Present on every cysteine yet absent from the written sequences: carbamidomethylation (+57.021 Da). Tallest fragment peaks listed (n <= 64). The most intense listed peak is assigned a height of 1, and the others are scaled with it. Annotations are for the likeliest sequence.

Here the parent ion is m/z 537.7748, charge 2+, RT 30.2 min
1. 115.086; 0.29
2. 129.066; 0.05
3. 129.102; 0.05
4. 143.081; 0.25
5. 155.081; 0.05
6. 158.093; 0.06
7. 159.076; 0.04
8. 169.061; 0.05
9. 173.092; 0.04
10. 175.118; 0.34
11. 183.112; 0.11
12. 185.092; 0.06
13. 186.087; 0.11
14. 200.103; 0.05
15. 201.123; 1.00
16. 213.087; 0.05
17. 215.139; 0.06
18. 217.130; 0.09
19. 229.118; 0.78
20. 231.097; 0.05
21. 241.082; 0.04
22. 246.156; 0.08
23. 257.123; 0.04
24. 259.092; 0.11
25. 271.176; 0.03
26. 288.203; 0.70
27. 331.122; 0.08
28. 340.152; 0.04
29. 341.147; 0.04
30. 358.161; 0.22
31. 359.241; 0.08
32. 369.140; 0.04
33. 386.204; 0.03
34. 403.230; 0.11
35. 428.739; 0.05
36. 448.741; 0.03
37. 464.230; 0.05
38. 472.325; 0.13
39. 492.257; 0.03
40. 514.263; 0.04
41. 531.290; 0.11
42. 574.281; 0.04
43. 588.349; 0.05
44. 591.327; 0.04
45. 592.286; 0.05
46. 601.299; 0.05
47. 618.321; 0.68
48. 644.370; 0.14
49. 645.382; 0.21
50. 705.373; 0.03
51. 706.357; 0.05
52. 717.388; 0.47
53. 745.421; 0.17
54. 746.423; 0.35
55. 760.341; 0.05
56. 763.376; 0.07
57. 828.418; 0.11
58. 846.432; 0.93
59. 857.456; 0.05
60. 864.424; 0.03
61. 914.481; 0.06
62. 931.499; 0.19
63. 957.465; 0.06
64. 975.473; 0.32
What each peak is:
| m/z | ion |
|---|---|
| 175.118 | y1 +R |
| 288.203 | y2 +L |
| 403.230 | y3 +D |
| 531.290 | y4 +Q |
| 618.321 | y5 +S |
| 717.388 | y6 +V |
| 846.432 | y7 +E |
| 975.473 | y8 +E |
| 229.118 | b2 +VE |
| 358.161 | b3 +E |
| 158.093 | y1-NH3 |
| 271.176 | y2-NH3 |
| 386.204 | y3-NH3 |
| 514.263 | y4-NH3 |
| 601.299 | y5-NH3 |
| 828.418 | y7-H2O |
| 957.465 | y8-H2O |
| 340.152 | b3-H2O |
| 201.123 | a2 |
| 231.097 | EE-CO internal |
| 241.082 | EE-H2O internal |
| 259.092 | EE internal |
| 331.122 | SQD internal |
Interpretation: VEEVSQDLR (99%)
Elemental formula: C44H75N13O18
Precursor error: -0.2 ppm
Backbone bonds with an ion: 8 of 8
Species: Cupriavidus metallidurans

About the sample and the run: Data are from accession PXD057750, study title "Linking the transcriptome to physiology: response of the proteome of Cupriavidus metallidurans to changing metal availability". Taxon: Cupriavidus metallidurans CH34. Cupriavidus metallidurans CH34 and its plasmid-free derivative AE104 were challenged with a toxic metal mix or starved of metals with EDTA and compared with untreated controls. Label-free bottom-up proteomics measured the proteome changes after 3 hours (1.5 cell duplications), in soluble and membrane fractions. Sample conditions: medium: Tris-buffered mineral salt medium with sodium gluconate. Enzyme: trypsin. Setup: Orbitrap Exploris 480, HCD.